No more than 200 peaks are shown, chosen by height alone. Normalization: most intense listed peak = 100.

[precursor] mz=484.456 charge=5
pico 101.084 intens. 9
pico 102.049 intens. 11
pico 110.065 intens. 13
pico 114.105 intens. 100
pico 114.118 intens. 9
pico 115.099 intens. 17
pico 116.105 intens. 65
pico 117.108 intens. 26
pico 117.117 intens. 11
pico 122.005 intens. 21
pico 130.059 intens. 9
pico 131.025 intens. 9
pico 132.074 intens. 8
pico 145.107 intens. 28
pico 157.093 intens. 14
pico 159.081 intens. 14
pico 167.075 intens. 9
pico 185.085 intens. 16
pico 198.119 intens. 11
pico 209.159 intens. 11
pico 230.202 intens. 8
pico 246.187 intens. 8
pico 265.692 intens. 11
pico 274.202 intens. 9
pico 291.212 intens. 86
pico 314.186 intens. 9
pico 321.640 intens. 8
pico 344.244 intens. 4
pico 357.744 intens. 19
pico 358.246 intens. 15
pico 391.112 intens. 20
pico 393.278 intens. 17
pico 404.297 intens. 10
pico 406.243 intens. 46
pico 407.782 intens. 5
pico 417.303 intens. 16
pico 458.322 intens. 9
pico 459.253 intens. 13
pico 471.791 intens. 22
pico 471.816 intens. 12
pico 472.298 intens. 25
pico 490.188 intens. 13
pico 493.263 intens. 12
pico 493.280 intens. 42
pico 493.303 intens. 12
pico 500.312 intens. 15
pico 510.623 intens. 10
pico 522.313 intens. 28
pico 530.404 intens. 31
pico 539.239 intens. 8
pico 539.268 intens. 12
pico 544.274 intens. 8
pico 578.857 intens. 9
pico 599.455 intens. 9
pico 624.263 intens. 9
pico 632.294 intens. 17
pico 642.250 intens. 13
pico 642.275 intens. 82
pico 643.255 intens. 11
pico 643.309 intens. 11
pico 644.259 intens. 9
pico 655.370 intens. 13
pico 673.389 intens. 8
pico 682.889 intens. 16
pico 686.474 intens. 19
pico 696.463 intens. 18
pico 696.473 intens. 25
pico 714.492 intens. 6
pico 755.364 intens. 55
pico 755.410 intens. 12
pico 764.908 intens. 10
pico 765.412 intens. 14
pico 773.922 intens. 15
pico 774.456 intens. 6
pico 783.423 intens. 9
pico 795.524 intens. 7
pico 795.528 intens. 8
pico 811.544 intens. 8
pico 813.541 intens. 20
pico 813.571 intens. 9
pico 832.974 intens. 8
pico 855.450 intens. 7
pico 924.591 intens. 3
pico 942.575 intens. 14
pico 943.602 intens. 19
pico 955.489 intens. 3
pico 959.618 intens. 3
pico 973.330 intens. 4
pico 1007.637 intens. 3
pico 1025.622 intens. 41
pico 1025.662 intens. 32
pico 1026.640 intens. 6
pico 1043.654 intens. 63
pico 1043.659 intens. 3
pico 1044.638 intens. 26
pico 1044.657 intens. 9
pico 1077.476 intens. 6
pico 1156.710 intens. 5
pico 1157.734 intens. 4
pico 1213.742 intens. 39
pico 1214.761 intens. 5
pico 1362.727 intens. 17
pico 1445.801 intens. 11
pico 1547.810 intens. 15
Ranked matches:
  [+144.1021]-K[+144.1021]LPSVETLGC[+45.9877]TTVIC[+45.9877]SDK[+144.1021]	99%
Chemical formula: C94[13C]9H180N23[15N]3O31S4 | Calculated mass: 2417.2404 Da | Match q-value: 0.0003 | Order taken from the database: L2-S4, T12-V13
Fragment assignments: 114.105: reporter ion, 114.118: reporter ion, 116.105: reporter ion, 117.108: reporter ion, 117.117: reporter ion, 209.159: b1^2, 291.212: y1, 321.640: y4^2, 357.744: b4^2, 358.246: b4^2 13C, 406.243: y2, 417.303: b1, 471.791: b6^2, 472.298: b6^2 13C, 493.280: y3, 522.313: b7^2, 578.857: b8^2, 599.455: a3, 624.263: y4-H2O, 642.275: y4, 696.463: b4-H2O, 755.364: y5, 773.922: b12-H2O^2, 795.528: b5-H2O, 813.541: b5, 924.591: b6-H2O, 942.575: b6, 955.489: y7, 1025.622: b7-H2O, 1043.654: b7, 1044.657: b7 13C, 1156.710: b8, 1213.742: b9, 1362.727: b10, 1445.801: b11-H2O, 1547.810: b12-NH3

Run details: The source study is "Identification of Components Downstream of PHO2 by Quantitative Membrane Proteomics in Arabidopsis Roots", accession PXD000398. Origin (species): Arabidopsis thaliana. Protease: trypsin. The spectra were recorded on TripleTOF 5600.